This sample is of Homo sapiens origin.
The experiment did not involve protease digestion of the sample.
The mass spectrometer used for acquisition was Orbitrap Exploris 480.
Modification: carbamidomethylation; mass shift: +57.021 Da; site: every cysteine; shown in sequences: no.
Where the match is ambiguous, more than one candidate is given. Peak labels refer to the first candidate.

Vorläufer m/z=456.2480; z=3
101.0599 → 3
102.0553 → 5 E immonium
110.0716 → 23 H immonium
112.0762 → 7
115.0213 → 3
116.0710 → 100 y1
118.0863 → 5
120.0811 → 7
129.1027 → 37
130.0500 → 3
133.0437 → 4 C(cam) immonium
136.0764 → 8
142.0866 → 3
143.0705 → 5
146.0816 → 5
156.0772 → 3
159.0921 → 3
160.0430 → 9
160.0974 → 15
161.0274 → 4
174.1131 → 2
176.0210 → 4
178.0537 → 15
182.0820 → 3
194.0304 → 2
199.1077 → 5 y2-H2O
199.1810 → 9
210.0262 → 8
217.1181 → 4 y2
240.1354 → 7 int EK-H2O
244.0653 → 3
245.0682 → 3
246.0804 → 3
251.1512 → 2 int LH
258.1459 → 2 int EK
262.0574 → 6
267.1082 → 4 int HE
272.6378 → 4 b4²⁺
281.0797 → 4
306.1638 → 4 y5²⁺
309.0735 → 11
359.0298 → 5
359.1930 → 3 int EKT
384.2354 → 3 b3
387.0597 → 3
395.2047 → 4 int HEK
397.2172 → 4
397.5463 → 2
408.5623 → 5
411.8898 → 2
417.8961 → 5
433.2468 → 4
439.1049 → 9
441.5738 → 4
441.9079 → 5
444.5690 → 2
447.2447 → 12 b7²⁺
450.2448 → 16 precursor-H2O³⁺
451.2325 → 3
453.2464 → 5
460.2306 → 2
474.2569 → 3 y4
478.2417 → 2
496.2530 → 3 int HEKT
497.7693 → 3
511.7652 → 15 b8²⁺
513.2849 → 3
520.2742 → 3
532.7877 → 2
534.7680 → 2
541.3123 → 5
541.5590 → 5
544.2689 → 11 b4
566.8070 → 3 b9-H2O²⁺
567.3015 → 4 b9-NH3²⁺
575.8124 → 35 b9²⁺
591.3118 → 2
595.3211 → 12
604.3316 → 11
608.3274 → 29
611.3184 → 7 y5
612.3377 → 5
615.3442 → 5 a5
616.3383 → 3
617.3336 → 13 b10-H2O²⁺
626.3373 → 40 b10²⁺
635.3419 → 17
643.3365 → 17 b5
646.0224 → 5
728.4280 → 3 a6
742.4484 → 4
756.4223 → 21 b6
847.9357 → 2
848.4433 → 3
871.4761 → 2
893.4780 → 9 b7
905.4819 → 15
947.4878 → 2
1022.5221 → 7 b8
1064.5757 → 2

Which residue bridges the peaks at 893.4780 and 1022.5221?
The distance between the peaks is 129.0441, which fits the residue mass of glutamate (E), 129.0426.

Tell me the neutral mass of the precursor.
In daltons, 1365.722, from (m/z − 1.00728) × 3.

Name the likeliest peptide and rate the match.
  NRLCVLHEKTP, firm, 99%

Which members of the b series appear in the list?
b3, b4, b5, b6, b7, b8, b9 and b10.

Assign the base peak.
The ion y1 gives the peak at m/z 116.0710; it corresponds to the last residue (P), charge 1+.

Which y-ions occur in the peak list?
y1, y2, y4 and y5.

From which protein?
Albumin (ALB, P02769, Bos taurus), residues 481 to 491.